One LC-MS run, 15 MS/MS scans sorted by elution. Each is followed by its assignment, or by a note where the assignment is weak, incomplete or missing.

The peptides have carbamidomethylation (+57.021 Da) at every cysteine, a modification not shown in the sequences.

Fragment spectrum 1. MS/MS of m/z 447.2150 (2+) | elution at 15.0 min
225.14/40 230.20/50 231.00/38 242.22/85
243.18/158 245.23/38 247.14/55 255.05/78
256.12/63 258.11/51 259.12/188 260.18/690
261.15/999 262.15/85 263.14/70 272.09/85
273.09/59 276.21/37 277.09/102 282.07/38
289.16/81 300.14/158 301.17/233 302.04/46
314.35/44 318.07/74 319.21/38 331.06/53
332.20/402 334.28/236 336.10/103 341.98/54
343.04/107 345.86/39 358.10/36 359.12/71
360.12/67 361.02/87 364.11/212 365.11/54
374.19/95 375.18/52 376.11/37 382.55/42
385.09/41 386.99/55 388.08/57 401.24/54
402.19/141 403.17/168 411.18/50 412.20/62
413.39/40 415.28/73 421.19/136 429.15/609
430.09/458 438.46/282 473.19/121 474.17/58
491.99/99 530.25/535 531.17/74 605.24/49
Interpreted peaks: -
Likeliest peptide: unidentified

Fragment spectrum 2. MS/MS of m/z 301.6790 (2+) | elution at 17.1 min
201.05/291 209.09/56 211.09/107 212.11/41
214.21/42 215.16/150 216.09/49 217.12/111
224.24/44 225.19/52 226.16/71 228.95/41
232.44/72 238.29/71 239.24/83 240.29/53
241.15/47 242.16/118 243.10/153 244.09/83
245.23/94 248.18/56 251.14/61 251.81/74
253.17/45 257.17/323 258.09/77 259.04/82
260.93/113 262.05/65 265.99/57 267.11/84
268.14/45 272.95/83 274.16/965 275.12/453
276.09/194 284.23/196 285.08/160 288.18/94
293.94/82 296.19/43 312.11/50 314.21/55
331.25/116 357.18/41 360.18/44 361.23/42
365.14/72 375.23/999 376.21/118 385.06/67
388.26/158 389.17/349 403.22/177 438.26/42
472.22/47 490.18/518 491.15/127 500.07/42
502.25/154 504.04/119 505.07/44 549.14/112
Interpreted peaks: -
Likeliest peptide: no peptide assigned

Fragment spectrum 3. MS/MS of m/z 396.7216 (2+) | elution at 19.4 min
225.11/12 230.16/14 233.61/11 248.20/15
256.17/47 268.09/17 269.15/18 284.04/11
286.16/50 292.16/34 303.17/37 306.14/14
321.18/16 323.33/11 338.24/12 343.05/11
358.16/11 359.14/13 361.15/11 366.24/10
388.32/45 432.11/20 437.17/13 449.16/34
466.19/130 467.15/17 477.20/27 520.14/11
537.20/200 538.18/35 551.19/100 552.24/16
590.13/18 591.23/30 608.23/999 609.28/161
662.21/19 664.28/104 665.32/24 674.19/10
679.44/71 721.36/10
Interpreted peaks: 256.17 b3, 286.16 y2-NH3, 303.17 y2, 449.16 y3-NH3, 466.19 y3, 467.15 y3+i, 537.20 y4, 538.18 y4+i, 591.23 y5-NH3, 608.23 y5, 609.28 y5+i
Likeliest peptide: AIAAYQR
Confidence: probable
Bond coverage: 4 of 6
Source protein: Ribosome-recycling factor (frr, P81101)

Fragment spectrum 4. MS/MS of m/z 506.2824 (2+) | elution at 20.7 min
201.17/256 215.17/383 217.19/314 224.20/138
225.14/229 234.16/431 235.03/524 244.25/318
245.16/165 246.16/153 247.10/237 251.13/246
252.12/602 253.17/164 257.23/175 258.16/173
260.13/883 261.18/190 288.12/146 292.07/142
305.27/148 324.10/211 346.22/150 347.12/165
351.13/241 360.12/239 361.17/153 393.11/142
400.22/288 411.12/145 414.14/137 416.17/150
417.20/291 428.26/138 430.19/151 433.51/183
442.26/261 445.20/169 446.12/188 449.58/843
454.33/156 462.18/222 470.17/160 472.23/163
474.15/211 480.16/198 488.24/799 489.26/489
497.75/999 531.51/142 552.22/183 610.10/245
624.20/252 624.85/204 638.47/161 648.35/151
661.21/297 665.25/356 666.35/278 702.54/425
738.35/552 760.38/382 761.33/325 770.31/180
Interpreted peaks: 224.20 a2, 234.16 y2, 235.03 b2-NH3, 252.12 b2, 347.12 y3, 351.13 b3, 449.58 y8^2, 552.22 b5, 661.21 y6, 665.25 b6, 760.38 y7
Likeliest peptide: NHVSNIISK
Confidence: probable
Bond coverage: 6 of 8
Source protein: Transcriptional regulatory protein LnrK (lnrK, P94439)

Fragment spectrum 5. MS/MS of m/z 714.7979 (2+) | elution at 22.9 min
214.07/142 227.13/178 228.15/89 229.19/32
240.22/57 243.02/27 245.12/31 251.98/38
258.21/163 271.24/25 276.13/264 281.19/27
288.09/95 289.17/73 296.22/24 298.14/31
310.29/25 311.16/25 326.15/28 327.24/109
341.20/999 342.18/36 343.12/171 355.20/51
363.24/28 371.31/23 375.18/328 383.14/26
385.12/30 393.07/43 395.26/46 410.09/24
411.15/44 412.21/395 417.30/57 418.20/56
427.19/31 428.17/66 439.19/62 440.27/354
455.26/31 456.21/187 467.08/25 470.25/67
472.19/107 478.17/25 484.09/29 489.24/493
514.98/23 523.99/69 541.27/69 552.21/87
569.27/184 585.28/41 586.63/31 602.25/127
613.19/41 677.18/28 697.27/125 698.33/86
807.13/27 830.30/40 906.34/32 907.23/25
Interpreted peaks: -
Likeliest peptide: not identified

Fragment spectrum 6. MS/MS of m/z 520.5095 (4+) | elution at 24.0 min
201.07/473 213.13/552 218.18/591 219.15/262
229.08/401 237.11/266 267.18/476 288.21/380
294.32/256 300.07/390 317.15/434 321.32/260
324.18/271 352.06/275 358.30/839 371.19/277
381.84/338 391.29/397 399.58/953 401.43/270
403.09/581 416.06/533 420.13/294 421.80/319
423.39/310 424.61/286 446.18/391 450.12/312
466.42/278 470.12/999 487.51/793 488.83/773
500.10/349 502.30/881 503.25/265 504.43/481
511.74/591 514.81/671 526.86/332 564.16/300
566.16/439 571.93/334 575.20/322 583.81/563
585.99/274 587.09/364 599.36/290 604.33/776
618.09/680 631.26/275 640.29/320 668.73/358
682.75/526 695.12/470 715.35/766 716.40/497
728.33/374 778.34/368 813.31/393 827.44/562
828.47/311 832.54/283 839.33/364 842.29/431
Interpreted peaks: 218.18 y2, 317.15 y3, 416.06 y4, 618.09 b10^2 or y6, 715.35 y7
Likeliest peptide: M[Oxidation]VERHEIEGHEPMAVVAK selected as M+1
Confidence: possible

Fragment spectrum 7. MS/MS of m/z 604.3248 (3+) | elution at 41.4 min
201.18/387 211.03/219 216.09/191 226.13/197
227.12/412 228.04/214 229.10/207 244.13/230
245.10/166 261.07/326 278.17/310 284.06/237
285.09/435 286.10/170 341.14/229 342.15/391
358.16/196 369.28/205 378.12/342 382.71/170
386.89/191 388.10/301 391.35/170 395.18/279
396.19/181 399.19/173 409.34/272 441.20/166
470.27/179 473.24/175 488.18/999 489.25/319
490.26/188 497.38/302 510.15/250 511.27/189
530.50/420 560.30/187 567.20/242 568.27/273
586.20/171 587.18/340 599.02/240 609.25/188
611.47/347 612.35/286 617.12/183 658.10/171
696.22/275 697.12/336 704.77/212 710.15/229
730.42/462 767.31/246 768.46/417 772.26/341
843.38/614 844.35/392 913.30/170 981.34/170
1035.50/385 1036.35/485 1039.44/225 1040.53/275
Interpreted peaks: 216.09 a2, 244.13 b2, 285.09 y2-H2O, 341.14 b3, 386.89 y6^2, 399.19 y3-H2O, 530.50 y4, 568.27 b11-H2O^2, 772.26 y6, 843.38 y7, 844.35 y7+i, 1039.44 b10
Likeliest peptide: NEPAAVRETANQLNKR
Confidence: unlikely

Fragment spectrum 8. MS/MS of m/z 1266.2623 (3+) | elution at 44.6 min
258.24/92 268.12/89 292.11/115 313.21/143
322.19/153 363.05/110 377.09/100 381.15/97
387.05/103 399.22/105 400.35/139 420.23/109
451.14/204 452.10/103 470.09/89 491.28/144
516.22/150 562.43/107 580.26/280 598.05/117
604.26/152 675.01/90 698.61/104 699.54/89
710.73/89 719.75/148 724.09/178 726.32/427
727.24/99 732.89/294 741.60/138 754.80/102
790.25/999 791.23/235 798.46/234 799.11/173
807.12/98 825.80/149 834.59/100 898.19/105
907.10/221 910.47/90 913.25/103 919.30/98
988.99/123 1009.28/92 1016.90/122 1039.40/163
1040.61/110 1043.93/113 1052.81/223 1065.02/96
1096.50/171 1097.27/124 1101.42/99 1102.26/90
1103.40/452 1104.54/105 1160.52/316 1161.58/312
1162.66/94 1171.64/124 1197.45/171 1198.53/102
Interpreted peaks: -
Likeliest peptide: no peptide assigned

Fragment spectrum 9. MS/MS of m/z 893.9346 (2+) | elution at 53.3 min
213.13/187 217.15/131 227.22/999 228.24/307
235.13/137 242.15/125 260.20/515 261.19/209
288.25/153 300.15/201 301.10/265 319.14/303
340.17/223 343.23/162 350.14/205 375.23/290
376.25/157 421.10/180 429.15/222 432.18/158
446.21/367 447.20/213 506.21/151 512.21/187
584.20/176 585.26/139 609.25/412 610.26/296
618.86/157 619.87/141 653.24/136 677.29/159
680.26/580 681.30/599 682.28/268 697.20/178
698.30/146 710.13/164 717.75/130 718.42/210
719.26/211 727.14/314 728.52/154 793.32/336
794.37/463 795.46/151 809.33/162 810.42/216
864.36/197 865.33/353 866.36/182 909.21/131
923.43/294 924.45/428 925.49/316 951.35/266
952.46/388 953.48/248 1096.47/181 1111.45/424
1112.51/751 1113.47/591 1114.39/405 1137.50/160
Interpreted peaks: -
Likeliest peptide: unassigned

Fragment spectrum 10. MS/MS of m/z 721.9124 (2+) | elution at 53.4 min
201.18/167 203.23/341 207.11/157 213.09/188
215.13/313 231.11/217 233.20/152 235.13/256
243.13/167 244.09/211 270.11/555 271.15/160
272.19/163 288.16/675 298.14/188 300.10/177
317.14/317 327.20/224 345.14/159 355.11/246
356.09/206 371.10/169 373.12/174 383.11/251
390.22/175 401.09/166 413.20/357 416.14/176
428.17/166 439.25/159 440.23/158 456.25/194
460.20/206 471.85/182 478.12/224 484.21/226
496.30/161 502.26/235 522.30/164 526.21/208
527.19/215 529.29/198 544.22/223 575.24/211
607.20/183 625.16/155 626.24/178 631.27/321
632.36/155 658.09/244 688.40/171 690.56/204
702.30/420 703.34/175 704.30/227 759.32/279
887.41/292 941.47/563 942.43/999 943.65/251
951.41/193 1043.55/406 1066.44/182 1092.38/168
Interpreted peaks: -
Likeliest peptide: none found

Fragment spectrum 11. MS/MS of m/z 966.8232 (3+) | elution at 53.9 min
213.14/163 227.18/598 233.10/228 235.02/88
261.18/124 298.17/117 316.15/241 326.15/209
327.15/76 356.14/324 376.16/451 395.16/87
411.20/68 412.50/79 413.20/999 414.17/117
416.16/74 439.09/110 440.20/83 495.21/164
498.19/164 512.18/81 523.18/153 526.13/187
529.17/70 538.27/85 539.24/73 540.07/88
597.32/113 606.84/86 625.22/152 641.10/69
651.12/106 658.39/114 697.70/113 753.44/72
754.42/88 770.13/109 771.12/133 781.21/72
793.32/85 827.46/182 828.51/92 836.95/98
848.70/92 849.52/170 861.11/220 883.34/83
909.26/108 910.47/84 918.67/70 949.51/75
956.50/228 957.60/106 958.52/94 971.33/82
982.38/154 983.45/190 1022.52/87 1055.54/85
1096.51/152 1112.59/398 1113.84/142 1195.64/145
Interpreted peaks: -
Likeliest peptide: unidentified

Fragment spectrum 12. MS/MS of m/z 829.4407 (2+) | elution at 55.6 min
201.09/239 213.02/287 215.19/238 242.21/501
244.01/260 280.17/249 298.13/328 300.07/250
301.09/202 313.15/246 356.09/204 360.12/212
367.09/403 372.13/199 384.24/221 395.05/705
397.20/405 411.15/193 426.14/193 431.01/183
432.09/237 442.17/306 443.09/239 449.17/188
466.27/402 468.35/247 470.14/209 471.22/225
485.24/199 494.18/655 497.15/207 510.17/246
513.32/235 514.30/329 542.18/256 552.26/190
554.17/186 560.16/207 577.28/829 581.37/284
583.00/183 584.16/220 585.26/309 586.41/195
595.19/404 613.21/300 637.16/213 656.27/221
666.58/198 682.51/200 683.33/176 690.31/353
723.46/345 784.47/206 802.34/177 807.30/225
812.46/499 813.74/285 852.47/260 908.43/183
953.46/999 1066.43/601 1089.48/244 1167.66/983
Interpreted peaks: -
Likeliest peptide: unknown

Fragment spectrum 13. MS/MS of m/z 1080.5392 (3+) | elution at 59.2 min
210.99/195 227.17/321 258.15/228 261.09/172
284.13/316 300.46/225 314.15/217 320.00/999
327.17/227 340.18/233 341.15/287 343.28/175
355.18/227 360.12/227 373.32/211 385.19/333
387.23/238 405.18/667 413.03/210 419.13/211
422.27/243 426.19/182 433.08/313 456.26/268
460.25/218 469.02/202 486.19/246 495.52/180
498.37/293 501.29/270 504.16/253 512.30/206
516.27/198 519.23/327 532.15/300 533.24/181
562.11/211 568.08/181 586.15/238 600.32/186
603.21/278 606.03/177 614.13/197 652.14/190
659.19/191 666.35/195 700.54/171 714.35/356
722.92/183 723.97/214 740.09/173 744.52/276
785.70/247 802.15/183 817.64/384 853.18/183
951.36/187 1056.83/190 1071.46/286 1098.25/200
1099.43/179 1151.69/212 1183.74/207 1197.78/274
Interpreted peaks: -
Likeliest peptide: unknown

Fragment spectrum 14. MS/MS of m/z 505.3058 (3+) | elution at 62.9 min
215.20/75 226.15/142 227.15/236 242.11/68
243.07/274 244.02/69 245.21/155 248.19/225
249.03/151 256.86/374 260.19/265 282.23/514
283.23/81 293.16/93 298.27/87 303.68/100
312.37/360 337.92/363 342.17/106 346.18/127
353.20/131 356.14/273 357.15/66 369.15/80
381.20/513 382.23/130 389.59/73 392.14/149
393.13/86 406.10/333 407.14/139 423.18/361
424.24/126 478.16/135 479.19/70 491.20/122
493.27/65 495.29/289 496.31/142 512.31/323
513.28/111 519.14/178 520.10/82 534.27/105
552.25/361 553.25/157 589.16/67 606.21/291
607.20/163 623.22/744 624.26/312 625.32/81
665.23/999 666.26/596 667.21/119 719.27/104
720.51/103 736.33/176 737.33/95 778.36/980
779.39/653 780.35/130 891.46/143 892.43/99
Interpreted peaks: -
Likeliest peptide: no reliable match

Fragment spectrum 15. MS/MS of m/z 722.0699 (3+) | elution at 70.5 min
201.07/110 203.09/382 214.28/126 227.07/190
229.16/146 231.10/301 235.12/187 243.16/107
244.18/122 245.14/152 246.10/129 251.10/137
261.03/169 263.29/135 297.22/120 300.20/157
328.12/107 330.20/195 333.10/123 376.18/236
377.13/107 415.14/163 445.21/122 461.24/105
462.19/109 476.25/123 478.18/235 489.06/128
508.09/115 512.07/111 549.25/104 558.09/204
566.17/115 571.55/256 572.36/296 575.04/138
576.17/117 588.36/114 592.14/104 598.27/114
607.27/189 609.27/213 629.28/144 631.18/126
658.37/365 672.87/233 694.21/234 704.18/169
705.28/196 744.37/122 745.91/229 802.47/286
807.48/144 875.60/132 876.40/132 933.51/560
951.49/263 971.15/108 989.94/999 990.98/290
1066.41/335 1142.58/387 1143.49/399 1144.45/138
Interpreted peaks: 229.16 y2-NH3, 300.20 b3, 333.10 y3, 415.14 b4, 512.07 b9^2, 802.47 y7, 875.60 y15^2, 989.94 y17^2, 1142.58 y10
Likeliest peptide: SVLDFLFSIPKDELNLSVK
Confidence: unlikely

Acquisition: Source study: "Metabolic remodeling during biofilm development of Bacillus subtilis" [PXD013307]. The material is from Bacillus subtilis subsp. subtilis NCIB 3610 = ATCC 6051 = DSM 10. Recorded for this sample: strain: NCIB 3610; material: pellicle biofilm cells; time: 28 h. Digestion: trypsin. Ions fragmented via HCD. Fragment masses are of low resolution, good to about 0.5 m/z.